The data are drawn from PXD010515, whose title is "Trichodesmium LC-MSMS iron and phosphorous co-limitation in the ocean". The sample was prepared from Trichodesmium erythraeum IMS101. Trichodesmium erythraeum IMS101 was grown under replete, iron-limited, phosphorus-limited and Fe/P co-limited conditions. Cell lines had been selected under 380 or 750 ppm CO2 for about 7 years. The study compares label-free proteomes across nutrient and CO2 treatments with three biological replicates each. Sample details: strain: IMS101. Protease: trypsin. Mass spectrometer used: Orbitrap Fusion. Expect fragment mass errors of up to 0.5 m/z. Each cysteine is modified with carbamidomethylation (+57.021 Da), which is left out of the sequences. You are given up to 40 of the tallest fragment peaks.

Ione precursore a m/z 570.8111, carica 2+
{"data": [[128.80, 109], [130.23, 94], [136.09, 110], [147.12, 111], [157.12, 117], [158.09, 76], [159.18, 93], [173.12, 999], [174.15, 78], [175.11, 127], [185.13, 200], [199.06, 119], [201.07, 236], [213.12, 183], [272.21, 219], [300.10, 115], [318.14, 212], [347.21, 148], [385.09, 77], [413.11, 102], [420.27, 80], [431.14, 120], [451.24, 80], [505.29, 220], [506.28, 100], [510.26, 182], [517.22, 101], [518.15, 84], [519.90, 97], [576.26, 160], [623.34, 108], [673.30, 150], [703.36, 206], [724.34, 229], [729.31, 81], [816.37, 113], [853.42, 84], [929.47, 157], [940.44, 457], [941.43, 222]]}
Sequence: SLSETLYSIK
Chance of being right: 99%
Modifications: none
Molecular formula: C51H85N11O18
Calculated mass: 1139.6074 Da
Error: +0.2 ppm
Explained intensity: 44%
Cleavages seen: 7 of 9
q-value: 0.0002
Species: Trichodesmium erythraeum
Precursor neutral mass: 1139.608 Da
Residues whose order the peaks leave open: S1-L2, S8-I9
Fragment ions:
- 173.12: a2
- 940.44: y8
- 201.07: b2
- 724.34: y6
- 941.43: y8 M+1
- 510.26: y4
- 347.21: y3
- 147.12: y1
- 136.09: imm. Y
- 623.34: y5
- 853.42: y7